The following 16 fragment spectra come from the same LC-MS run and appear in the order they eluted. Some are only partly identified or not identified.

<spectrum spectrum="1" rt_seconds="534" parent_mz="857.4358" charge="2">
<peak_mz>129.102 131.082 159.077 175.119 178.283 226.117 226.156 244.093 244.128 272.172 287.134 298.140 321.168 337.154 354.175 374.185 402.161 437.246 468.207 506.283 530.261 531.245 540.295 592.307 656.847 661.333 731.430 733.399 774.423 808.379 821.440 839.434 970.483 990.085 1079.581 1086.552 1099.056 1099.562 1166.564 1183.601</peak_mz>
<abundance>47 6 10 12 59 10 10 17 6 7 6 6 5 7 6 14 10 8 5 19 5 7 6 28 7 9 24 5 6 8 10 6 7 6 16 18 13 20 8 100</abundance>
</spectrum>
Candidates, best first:
1) SAQDKPPSQLSSQPSR isolated at M+1 (firm, 98%)
Peak labels:
y11: 1183.60
y11^2+: 592.31
y10: 1086.55
y1: 175.12
b4: 402.16
b2: 159.08
y6: 661.33
b3: 287.13
a2: 131.08
b5: 530.26

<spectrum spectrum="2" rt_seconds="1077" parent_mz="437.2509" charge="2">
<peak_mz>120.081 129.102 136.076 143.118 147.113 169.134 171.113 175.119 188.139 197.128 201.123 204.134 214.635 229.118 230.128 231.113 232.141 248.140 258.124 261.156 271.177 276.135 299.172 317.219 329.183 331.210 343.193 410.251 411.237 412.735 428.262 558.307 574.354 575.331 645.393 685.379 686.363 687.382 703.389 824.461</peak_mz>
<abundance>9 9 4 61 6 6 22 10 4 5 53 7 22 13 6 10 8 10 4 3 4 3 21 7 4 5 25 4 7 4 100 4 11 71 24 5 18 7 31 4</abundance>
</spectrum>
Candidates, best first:
1) AGGIFPVGR (fair, 75%)
2) another sequence or form (speculative, 25%)
Peak labels:
y4: 428.26
y5: 575.33
int(GI-28): 143.12
y4^2+: 214.64
int(GI): 171.11
b4: 299.17
y1: 175.12
Imm-F: 120.08
y2: 232.14
y4-17: 411.24
int(PV-28): 169.13
y3: 331.21
int(PV): 197.13
a4: 271.18
y5-17: 558.31
y4-18: 410.25

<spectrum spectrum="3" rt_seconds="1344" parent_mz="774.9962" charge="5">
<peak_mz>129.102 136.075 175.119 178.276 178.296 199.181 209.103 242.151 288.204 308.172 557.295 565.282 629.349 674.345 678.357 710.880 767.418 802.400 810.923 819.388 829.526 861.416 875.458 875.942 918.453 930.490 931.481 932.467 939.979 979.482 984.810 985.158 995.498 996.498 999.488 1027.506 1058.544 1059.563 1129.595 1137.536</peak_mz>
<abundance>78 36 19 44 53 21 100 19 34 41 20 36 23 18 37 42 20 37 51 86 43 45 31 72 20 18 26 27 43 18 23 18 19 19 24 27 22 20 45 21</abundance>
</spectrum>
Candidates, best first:
1) ESKIANLM(+15.99)HVPPSLFTEPNEISQYLPIKEAVCEK (speculative, 25%)
2) another sequence or form (fair, 75%)
Peak labels:
y1-18: 129.10
y14^2+: 810.92
b13^2+: 710.88
Imm-Y: 136.08
y15^2+: 875.46
y16^2+: 932.47
b14^2+: 767.42
b18-18^2+: 995.50

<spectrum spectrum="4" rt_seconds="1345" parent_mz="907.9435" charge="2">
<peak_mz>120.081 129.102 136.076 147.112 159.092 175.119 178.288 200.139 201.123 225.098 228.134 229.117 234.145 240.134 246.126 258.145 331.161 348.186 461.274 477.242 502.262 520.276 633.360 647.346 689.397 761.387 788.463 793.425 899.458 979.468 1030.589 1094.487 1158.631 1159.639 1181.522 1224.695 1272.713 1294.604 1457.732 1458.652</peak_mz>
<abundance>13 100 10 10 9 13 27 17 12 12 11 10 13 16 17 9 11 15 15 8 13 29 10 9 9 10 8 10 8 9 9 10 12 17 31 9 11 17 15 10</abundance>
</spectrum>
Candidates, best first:
1) VEKYISDSMNWLNSK isolated at M+1 (firm, 99%)
Peak labels:
y1-18: 129.10
y10: 1181.52
b4: 520.28
y11: 1294.60
int(LN-28): 200.14
int(EK-18): 240.13
y4: 461.27
y3: 348.19
y2: 234.15
b4-18: 502.26
a2: 201.12
y3-17: 331.16
int(LN): 228.13
b5: 633.36
y6: 761.39
y9: 1094.49
Imm-Y: 136.08
y1: 147.11
b2: 229.12
y5: 647.35
int(EK): 258.15
Imm-W: 159.09
y8: 979.47

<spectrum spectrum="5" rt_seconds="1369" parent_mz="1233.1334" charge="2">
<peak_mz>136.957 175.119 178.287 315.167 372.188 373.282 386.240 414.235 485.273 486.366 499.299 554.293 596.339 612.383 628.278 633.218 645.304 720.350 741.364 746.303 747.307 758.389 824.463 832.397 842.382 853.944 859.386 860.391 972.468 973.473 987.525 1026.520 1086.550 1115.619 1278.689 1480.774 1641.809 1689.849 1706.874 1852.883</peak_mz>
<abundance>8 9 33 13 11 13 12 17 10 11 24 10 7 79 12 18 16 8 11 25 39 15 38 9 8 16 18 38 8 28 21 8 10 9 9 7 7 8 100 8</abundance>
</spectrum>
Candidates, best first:
1) LSNVAC(+57.02)IPETTYKYPDLPINR isolated at M+1 (firm, 99%)
Peak labels:
y14: 1706.87
y5: 612.38
y7: 824.46
y4: 499.30
y8: 987.53
b4: 414.24
b6: 645.30
y14^2+: 853.94
b7: 758.39
b3: 315.17
b6-17: 628.28
a4: 386.24
int(SNVA): 372.19
b7-17: 741.36
b5: 485.27
y9: 1115.62
y1: 175.12
y10: 1278.69
b16: 1852.88
y14-17: 1689.85
y12: 1480.77

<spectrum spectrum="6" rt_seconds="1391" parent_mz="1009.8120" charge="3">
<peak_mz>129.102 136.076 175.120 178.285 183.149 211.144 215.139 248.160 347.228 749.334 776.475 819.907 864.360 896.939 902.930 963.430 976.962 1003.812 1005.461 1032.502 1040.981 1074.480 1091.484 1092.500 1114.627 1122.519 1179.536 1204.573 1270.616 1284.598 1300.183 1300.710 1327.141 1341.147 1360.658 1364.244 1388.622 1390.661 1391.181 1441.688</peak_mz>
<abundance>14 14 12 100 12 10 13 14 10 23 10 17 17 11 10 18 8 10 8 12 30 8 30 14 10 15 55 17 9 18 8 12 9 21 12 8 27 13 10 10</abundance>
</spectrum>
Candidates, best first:
1) EILDAMNRDC(+57.02)GIPLSHLQVDGGMTNNR isolated at M+1 (good, 90%)
Peak labels:
y10: 1091.48
b12: 1388.62
y7: 749.33
y9: 963.43
y8: 864.36
y11: 1204.57
y15^2+: 819.91
a2: 215.14
b18^2+: 1032.50
y1: 175.12
precursor-17^3+: 1003.81
b16-18^2+: 902.93

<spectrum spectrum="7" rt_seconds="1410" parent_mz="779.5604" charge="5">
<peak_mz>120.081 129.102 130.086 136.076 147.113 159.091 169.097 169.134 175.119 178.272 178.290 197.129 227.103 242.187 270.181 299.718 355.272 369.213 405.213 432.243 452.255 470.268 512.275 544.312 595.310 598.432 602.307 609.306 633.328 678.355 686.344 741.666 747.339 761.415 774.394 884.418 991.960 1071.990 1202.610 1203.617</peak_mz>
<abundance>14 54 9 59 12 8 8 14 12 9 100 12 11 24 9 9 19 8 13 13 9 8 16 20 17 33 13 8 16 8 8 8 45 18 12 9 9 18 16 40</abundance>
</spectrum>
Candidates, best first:
1) VPVVKEEDEPEEEDEEEMGHAETYAEYMPIKLK isolated at M+1 (tentative, 60%)
2) another sequence or form (tentative, 40%)
Peak labels:
Imm-Y: 136.08
y1-18: 129.10
y5: 598.43
y2-18: 242.19
a2: 169.13
y1: 147.11
b2: 197.13
y5^2+: 299.72
y1-17: 130.09

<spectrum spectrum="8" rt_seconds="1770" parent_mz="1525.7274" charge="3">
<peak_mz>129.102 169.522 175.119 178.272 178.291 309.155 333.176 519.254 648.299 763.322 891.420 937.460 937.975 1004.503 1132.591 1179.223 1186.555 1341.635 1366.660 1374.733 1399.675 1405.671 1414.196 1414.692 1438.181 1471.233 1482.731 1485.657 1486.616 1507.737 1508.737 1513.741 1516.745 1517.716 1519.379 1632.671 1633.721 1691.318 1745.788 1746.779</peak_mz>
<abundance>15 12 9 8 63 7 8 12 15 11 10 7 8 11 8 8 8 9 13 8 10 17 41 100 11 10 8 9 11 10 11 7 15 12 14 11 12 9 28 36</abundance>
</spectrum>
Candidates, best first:
1) LC(+57.02)SEMEELAEHGVFLPPNMQGLTDEQIEELKLKDEWGEK isolated at M+3 (tentative, 60%)
2) LC(+57.02)SEMEELAEHGVFLPPN(+0.98)MQGLTDEQIEELKLKDEWGEK isolated at M+2 (speculative, 10%)
3) LC(+57.02)SEMEELAEHGVFLPPNMQGLTDEQ(+0.98)IEELKLKDEWGEK isolated at M+2 (speculative, 10%)
4) another sequence or form (speculative, 20%)
Either deamidation, or the instrument picked a heavier isotope.
Peak labels for the leading candidate:
y24^2+ M+1: 1414.69
y24^2+: 1414.20
b15 M+1: 1746.78
b15: 1745.79
y24-17^2+: 1405.67
y5: 648.30
y1-18: 129.10
y4: 519.25
y8: 1004.50
y6: 763.32
y7: 891.42
y3: 333.18
y11: 1374.73
y9: 1132.59
int(PPN): 309.16

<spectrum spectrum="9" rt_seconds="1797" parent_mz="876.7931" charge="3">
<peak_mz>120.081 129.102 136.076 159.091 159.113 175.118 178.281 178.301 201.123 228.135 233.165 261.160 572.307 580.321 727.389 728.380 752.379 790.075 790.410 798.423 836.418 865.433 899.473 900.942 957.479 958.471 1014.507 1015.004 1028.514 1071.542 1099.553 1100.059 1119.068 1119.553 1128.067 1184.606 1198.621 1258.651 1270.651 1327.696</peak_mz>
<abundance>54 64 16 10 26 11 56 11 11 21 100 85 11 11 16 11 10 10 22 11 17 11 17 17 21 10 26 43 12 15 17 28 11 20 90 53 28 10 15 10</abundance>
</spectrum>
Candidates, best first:
1) LFIGGLNTETN(+0.98)EKALEAVFGKYGR (fair, 70%)
2) another sequence or form (speculative, 30%)
Peak labels:
a2: 233.17
y21^2+: 1128.07
b2: 261.16
Imm-F: 120.08
y22^2+: 1184.61
y18^2+ M+1: 1015.00
y20^2+ M+1: 1100.06
y18^2+: 1014.51
y22^3+ M+1: 790.41
y17^2+: 957.48
int(LN): 228.14
y21-17^2+: 1119.55
y20^2+: 1099.55
y6: 727.39
Imm-Y: 136.08
y5: 580.32
y21-18^2+: 1119.07
y1: 175.12
y21^3+: 752.38
y22^3+: 790.08

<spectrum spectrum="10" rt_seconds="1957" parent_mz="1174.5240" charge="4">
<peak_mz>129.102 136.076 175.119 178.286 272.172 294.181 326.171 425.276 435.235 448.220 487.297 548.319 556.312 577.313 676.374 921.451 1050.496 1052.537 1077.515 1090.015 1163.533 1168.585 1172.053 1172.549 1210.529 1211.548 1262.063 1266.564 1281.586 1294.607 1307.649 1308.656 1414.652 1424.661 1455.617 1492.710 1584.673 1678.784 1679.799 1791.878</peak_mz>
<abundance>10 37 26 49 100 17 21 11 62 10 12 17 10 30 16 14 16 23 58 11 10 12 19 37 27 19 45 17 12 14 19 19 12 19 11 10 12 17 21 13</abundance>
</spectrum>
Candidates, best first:
1) VFEEIQKIEDNEFHYQEQTDPVEYVENMC(+57.02)ENMQLYPR isolated at M+1 (good, 90%)
Peak labels:
y2: 272.17
y3: 435.24
b20^2+: 1262.06
Imm-Y: 136.08
y9: 1210.53
y1: 175.12
int(PVE): 326.17
b23^2+: 1424.66
y4: 548.32
y8: 1050.50
y5: 676.37
y7: 921.45
y12: 1584.67
y11: 1455.62
b17^2+: 1090.02

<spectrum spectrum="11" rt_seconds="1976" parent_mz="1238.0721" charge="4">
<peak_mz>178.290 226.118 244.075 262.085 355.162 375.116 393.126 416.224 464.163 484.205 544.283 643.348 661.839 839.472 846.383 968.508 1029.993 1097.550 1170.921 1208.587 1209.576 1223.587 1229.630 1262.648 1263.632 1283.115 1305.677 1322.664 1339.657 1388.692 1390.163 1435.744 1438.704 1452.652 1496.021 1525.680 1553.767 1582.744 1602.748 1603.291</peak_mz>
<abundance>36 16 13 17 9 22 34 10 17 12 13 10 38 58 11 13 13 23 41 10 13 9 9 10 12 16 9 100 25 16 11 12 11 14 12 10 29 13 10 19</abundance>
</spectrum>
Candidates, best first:
1) C(+57.02)TMAPFWAQTDPQELQWRDHWMQC(+57.02)VYFLPQEEPVVQGSPR isolated at M+1 (good, 85%)
2) another sequence or form (speculative, 15%)
Peak labels:
y12: 1322.66
y8: 839.47
y12^2+: 661.84
b3: 393.13
y10: 1097.55
b3-18: 375.12
b4: 464.16
b2: 262.09
int(PQ): 226.12
y9: 968.51
b2-18: 244.08
y5: 544.28
int(PQEE): 484.21
y13: 1435.74
y4: 416.22
y11-17: 1208.59
y6: 643.35
int(PQE): 355.16

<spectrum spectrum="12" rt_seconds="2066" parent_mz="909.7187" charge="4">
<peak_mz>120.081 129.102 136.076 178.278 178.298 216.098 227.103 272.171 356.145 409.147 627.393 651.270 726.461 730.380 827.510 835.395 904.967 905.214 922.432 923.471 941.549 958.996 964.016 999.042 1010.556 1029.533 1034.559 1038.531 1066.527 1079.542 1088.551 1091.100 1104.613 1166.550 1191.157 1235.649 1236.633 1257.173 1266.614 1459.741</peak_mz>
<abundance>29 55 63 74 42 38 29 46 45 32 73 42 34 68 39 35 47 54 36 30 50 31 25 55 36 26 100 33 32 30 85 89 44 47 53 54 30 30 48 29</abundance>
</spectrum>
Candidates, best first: unidentified

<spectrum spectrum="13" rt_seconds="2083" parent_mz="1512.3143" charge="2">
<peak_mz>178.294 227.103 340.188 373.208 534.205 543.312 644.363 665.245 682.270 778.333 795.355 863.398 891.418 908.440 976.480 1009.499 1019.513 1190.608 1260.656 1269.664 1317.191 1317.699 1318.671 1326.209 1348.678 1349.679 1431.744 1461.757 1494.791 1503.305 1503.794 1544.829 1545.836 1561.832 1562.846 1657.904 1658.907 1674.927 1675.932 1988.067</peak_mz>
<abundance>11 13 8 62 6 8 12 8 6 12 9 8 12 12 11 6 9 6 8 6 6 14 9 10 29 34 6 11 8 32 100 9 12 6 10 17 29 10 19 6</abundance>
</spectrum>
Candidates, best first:
1) QNNHGMLLKGEILLLPELSFMTGIPEK isolated at M+1 (good, 90%)
Peak labels:
precursor-17^2+ M+1: 1503.79
y3: 373.21
y12 M+1: 1349.68
precursor-17^2+: 1503.31
y12: 1348.68
b15-17 M+1: 1658.91
b15 M+1: 1675.93
b15-17: 1657.90
b24-17^2+ M+1: 1317.70
int(PE): 227.10
y6: 644.36
b7-17: 778.33
b8-17: 891.42
b8: 908.44
b14-17 M+1: 1545.84
y13: 1461.76
b14 M+1: 1562.85
b15: 1674.93
b7: 795.36
b14-17: 1544.83
b9-17: 1019.51
b6-17: 665.25
y5: 543.31
b23-17^2+: 1260.66
int(LPE): 340.19
b6: 682.27
b13-17: 1431.74
b24-17^2+: 1317.19
b5-17: 534.21
b14: 1561.83
y9: 1009.50

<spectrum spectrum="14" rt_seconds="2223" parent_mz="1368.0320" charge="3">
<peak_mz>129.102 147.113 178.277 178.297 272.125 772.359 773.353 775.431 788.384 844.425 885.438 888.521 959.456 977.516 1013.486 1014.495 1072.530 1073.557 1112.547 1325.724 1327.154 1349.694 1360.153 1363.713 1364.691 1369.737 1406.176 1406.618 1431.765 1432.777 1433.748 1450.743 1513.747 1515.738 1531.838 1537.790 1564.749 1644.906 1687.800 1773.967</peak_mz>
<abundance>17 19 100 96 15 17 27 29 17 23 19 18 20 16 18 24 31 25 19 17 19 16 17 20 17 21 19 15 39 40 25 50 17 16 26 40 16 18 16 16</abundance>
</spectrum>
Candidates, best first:
1) MKEDVLQDLPPKIIQDYYC(+57.02)TLSPLQVQLYEDFAK isolated at M+1 (good, 85%)
2) another sequence or form (speculative, 15%)
Peak labels:
y12: 1450.74
y13: 1537.79
b9: 1072.53
y12-17: 1433.75
y8 M+1: 1014.50
b7: 844.43
b8: 959.46
y7: 885.44
y9: 1112.55
y1: 147.11
y8: 1013.49
y6: 772.36
y1-18: 129.10

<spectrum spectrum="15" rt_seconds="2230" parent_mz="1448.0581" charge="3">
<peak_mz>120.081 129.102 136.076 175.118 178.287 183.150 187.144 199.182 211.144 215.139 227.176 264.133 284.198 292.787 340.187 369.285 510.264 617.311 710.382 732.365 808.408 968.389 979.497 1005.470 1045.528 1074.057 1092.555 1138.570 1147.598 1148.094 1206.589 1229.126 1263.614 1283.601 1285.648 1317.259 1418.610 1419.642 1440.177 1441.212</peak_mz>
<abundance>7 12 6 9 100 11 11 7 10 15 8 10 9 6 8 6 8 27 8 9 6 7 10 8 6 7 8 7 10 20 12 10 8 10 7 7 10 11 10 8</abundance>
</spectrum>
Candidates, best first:
1) TIAPGFKTSVYVSHINDLSDFYIQLIEDEAEINNLSER isolated at M+1 (tentative, 55%)
2) another sequence or form (tentative, 45%)
Peak labels:
b2: 215.14
a2: 187.14
b11-18: 1147.60
y1: 175.12
y6: 732.37
b21-17^2+: 1138.57
Imm-F: 120.08
y9: 1045.53
Imm-Y: 136.08

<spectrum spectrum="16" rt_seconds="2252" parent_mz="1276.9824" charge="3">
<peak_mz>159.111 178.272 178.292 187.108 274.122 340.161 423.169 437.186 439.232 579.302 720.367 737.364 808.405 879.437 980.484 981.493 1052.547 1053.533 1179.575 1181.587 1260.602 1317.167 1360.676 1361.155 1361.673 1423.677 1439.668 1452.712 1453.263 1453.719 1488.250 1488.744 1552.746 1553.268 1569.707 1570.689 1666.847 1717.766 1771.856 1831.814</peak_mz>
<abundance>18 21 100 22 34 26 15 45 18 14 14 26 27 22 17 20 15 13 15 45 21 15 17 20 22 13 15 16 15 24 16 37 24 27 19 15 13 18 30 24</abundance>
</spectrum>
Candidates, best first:
1) SVVPGGGAVEAALSIYLENYATSMGSREQLAIAEFAR isolated at M+1 (tentative, 60%)
2) another sequence or form (tentative, 40%)
Peak labels:
y34^3+: 1181.59
y27^2+ M+1: 1488.74
y34^2+: 1771.86
b31-17^2+: 1553.27
int(PGGGA): 340.16
y28^2+: 1552.75
b2: 187.11
y22^2+: 1260.60
a2: 159.11
y24^2+: 1360.68
y26^2+: 1452.71
y27^2+: 1488.25
y23^2+: 1317.17

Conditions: The sample is from Mus musculus. Adult mouse testis lysate in nondenaturing buffer; IP with anti-SMG6, anti-SMG7 or rabbit IgG on Dynabeads Protein G; washed; nanoLC (C18, 30 min gradient) Orbitrap MS with HCD data-dependent acquisition. Recorded for this sample: material: chromatoid body from testis; genotype: control (Smg6 floxed, Ngn3-Cre negative); extract: DDX4 immunoprecipitation (chromatoid body isolation). The peptides come from proteins digested with trypsin. Instrument used: LTQ Orbitrap Elite. Fragmentation used: HCD.